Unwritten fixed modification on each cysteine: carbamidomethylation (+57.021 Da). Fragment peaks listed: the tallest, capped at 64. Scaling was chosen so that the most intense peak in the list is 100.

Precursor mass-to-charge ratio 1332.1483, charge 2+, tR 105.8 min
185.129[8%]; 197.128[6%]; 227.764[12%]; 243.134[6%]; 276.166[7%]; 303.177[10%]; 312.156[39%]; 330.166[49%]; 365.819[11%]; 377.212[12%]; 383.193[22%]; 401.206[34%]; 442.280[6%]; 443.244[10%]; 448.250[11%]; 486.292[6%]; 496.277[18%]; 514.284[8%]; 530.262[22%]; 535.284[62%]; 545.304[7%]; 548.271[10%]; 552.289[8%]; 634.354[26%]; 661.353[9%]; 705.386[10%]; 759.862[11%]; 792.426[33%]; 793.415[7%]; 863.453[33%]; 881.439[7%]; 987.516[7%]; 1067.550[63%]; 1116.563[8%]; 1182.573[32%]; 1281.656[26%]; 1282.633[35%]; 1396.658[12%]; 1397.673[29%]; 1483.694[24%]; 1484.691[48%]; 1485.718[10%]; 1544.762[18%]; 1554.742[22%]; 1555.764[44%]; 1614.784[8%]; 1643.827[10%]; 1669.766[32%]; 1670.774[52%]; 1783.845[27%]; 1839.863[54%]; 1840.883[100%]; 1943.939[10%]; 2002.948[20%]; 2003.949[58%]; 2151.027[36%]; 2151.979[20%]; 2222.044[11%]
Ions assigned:
mz,ion
276.166,y2 +TR
377.212,y3 +T
448.250,y4 +A
535.284,y5 +S
634.354,y6 +V
705.386,y7 +A
792.426,y8 +S
863.453,y9 +A
1067.550,y11 +GF
1182.573,y12 +D
1281.656,y13 +V
1396.658,y14 +D
1483.694,y15 +S
1554.742,y16 +A
1669.766,y17 +D
1839.863,y19 +GL
2002.948,y20 +Y
330.166,b3 +LSE
443.244,b4 +L
514.284,b5 +A
661.353,b6 +F
881.439,b8 +YG
312.156,b3-H2O
496.277,b5-H2O
486.292,a5
185.129,int. LA
243.134,int. EL
1670.774,y17 isotope
Interpretation: LSELAFYGLDASDVDGFASAVSATTR, secure, 99%
Modifications: none
Molecular formula: C117H179N29O42
Intensity explained: 52%
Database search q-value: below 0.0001
Protein match: Peptidase, M16 (Pitrilysin) family (MXAN_0792, Q1DE68)
Order taken from the database: L1-E3, G16-F17, T25-R26

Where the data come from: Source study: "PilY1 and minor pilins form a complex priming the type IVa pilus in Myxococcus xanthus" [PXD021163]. The sample under study is from Myxococcus xanthus DK 1622. Protein digestion was performed with trypsin. Mass spectrometer: Q Exactive.